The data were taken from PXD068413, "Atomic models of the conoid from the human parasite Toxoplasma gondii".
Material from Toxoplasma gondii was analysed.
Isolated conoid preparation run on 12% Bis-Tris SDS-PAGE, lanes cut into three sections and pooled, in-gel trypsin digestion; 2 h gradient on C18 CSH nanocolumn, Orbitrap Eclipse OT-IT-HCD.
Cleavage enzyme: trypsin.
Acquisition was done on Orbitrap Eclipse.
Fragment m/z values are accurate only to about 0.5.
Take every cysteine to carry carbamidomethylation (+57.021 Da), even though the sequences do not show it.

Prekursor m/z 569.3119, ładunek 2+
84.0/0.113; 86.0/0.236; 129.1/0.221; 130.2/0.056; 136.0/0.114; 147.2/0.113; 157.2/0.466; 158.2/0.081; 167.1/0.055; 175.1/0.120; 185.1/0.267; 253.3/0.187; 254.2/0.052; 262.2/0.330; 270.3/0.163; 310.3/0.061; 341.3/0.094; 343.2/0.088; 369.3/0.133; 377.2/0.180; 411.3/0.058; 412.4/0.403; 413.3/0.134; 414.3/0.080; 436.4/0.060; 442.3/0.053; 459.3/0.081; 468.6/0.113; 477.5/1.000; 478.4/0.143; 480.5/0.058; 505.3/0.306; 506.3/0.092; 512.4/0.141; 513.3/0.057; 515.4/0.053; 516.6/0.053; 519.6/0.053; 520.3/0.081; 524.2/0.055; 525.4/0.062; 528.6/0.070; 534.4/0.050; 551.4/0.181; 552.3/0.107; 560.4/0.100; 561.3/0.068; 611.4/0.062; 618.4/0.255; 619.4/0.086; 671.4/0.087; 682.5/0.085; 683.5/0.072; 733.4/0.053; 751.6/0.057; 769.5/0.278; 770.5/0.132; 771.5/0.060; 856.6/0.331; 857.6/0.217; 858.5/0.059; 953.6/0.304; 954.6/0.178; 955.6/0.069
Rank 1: AIPSSAVTTYK
Conf.: 0.99
Calculated monoisotopic mass: 1136.6077 Da; Mass error: +1.3 ppm; Bond coverage: 9 of 10; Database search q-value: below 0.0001; Measured neutral mass: 1136.609 Da
Peak assignments:
L/I immonium: 86.0
y_1-H2O: 129.1
Y immonium: 136.0
y_1: 147.2
a_2: 157.2
b_2-H2O: 167.1
b_2: 185.1
y_2: 310.3
a_4: 341.3
b_4: 369.3
y_3: 411.3
y_9++: 477.5
y_4: 512.4
y_4 M+1: 513.3
p-H2O++: 560.4
y_5: 611.4
y_6: 682.5
y_7-H2O: 751.6
y_7: 769.5
y_7 M+1: 770.5
y_8: 856.6
y_8 M+1: 857.6
y_9: 953.6
y_9 M+1: 954.6